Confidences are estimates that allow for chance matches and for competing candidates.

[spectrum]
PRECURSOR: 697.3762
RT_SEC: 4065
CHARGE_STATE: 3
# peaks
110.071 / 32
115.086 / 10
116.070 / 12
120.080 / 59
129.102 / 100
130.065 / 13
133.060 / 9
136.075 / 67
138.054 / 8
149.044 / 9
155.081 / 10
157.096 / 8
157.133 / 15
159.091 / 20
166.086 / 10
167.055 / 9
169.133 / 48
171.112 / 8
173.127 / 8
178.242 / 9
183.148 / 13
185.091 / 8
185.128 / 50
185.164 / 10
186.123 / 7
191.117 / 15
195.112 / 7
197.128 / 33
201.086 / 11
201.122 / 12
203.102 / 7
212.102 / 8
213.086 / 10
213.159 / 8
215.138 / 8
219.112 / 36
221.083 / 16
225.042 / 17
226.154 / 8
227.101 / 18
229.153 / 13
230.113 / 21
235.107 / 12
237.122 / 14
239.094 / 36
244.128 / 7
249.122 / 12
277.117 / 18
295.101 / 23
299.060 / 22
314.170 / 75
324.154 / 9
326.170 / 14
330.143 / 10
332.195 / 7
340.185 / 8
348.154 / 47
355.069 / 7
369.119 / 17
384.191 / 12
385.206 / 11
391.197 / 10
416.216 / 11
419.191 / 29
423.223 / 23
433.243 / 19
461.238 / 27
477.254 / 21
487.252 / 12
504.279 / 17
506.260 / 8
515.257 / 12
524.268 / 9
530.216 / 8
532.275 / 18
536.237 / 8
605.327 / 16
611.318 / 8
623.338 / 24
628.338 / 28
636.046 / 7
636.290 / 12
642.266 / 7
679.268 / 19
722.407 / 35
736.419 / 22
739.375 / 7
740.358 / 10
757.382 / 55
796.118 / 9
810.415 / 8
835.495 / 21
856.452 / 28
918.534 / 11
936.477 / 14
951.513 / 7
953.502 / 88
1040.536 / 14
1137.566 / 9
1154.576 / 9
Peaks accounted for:
133.06: y1 +N
230.11: y2 +P
515.26: y4 +RE
628.34: y5 +L
757.38: y6 +E
856.45: y7 +V
953.50: y8 +P
477.25: y8++
1040.54: y9 +S
1154.58: y10 +N
197.13: b2 +VP
423.22: b4 +PE
623.34: b6 +VT
722.41: b7 +V
835.50: b8 +L
212.10: y2-H2O
213.09: y2-NH3
611.32: y5-NH3
739.38: y6-H2O
740.36: y6-NH3
936.48: y8-NH3
504.28: b5-H2O
605.33: b6-H2O
918.53: b9-H2O
169.13: a2
324.15: internal PPE
326.17: internal PEV
524.27: internal PPEVT
Peptide: VPPEVTVLTNSPVELREPN - very strong, 98%
Monoisotopic mass: 2089.1055 Da
Precursor error: +0.6 ppm
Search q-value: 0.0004
Protein match: HLA class II histocompatibility antigen, DR alpha chain (HLA-DRA, P01903)
Residues: 110-128
Taxon: Homo sapiens
Neutral mass: 2089.107 Da
Residues whose order the peaks leave open: V1-P2, P3-E4, V5-T6, R16-E17

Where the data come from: Sample origin: Homo sapiens. The sample: material: tumor tissue; clinical group: clear cell renal cell carcinoma; extract: HLA class II peptides (Tü39 and L243 immunoprecipitation). The workflow contained no protease digestion step. Fragment spectra were generated by HCD and measured on LTQ Orbitrap.